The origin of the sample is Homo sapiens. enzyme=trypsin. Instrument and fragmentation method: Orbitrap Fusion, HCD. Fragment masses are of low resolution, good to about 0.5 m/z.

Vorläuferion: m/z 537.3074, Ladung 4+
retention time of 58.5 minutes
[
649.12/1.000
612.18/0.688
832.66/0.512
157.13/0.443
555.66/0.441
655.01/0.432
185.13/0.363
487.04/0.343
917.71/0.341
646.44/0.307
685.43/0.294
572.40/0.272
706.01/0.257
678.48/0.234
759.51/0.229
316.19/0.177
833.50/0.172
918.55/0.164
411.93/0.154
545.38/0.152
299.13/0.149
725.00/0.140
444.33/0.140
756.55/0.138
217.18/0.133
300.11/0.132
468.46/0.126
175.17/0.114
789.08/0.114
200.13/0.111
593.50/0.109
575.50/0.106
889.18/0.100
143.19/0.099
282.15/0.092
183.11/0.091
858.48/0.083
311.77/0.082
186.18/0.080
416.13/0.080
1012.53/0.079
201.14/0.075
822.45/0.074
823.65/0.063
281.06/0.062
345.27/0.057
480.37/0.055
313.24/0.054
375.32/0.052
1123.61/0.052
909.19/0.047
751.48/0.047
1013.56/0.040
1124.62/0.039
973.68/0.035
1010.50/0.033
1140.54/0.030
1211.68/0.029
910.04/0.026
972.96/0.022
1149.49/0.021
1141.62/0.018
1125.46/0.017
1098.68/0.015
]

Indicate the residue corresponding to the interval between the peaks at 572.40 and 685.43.
A difference of 113.03 is observed; it matches leucine or isoleucine (L/I), residue mass 113.08.

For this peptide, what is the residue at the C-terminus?
R (arginine).

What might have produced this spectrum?
* LAQGISQLDRELHLQVVAR	99%

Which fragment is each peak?
a_2 or y_1-H2O 157.13, y_1 175.17, b_2 185.13, b_3 313.24, y_3 345.27, y_7++ 411.93, y_4 444.33, y_8++ 468.46, y_14+++ 555.66, y_5 572.40, y_16+++ 612.18, y_17+++ 655.01, y_18+++ 678.48, y_6 685.43, y_12++ 725.00, y_13++ 789.08, y_7 822.45, y_14++ 832.66, y_15++ 889.18, y_16++ 917.71, b_11 1211.68

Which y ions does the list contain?
y1, y3, y4, y5, y6, y7, y8, y12, y13, y14, y15, y16, y17 and y18.

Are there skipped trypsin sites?
Yes: after R10 (1 in all).

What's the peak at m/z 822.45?
m/z 822.45 is labelled y_7, which refers to the last 7 residues (HLQVVAR), charge 1+.